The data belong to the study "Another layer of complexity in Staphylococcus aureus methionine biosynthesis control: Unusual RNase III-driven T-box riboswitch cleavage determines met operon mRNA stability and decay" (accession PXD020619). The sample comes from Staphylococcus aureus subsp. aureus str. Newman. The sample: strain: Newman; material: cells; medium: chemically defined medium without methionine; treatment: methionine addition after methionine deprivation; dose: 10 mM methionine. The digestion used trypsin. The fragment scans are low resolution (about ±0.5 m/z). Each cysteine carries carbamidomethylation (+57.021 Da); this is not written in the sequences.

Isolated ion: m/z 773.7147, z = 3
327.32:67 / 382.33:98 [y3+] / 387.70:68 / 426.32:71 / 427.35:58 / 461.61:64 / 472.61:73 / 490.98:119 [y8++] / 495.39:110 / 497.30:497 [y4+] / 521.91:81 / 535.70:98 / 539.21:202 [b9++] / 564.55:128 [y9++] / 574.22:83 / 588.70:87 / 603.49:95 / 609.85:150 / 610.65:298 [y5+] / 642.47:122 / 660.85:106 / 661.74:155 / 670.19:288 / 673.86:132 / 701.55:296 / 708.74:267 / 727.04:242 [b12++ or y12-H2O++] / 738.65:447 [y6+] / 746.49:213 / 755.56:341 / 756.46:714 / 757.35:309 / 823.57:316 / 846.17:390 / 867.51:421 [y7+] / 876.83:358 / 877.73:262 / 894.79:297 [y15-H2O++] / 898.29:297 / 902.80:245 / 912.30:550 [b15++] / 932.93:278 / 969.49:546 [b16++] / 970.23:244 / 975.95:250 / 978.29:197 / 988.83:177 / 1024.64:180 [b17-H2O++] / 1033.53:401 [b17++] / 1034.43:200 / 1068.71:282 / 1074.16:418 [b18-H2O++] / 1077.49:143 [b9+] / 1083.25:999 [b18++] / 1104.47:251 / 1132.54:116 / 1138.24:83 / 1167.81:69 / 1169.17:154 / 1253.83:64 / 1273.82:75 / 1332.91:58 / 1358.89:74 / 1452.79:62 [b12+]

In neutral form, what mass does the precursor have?
2318.122 Da, the result of (m/z minus 1.00728) times 3.

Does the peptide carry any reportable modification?
Yes. Modification list: a heavy SILAC label on R2 and a heavy SILAC label on K19.

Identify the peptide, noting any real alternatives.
{"MR(+10.01)ESSFTLDDFLEQLDQVK(+8.01)": "confident"}